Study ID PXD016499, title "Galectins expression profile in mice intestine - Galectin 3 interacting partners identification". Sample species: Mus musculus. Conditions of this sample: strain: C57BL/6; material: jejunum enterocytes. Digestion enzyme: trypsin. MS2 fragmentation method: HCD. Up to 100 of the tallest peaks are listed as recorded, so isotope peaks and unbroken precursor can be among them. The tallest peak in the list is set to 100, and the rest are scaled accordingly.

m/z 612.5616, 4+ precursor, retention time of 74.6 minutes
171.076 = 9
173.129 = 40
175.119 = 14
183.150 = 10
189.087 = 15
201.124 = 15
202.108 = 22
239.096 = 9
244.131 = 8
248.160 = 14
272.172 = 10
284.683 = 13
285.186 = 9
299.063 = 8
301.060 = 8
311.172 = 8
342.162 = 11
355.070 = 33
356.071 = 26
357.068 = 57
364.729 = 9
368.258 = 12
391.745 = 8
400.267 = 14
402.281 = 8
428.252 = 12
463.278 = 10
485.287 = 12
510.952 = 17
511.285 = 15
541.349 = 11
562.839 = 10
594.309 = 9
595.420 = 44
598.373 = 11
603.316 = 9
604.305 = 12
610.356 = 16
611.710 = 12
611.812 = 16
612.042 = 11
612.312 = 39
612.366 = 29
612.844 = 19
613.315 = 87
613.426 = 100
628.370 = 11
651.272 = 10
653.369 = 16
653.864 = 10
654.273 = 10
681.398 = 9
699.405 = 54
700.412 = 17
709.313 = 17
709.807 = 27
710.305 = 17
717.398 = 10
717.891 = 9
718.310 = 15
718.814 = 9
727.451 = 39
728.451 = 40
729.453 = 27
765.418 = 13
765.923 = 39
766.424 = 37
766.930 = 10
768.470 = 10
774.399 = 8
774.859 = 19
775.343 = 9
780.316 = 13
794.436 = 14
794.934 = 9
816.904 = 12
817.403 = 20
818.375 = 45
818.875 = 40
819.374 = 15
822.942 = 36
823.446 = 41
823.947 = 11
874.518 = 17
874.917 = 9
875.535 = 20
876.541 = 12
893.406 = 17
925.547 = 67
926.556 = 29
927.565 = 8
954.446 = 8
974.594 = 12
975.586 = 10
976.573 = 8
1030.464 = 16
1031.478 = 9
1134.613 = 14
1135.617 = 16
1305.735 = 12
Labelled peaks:
248.160  y2 +TK
651.272  y5 +C(cam)NE
780.316  y6 +E
893.406  y7 +L
1030.464  y8 +H
718.310  y11^2+ +QNY
774.859  y12^2+ +I
818.375  y13^2+ +S
874.917  y14^2+ +L
244.131  b2 +KD
428.252  b4 +AL
628.370  b6 +LS
699.405  b7 +A
709.313  y11-H2O^2+
709.807  y11-NH3^2+
610.356  b6-H2O
681.398  b7-H2O
700.412  b7 iso1
710.305  y11-NH3^2+ iso1
718.814  y11^2+ iso1
818.875  y13^2+ iso1
819.374  y13^2+ iso2
First choice: KDALLSALSIQNYHLEC(cam)NETK
Probability correct: 0.99
Formula: C105H171N29O36S | Theoretical neutral mass: 2446.2162 Da | Backbone bonds with an ion: 12 of 20 | Protein: Spectrin beta chain, non-erythrocytic 1 (Sptbn1, Q62261) | Protein positions: 948-968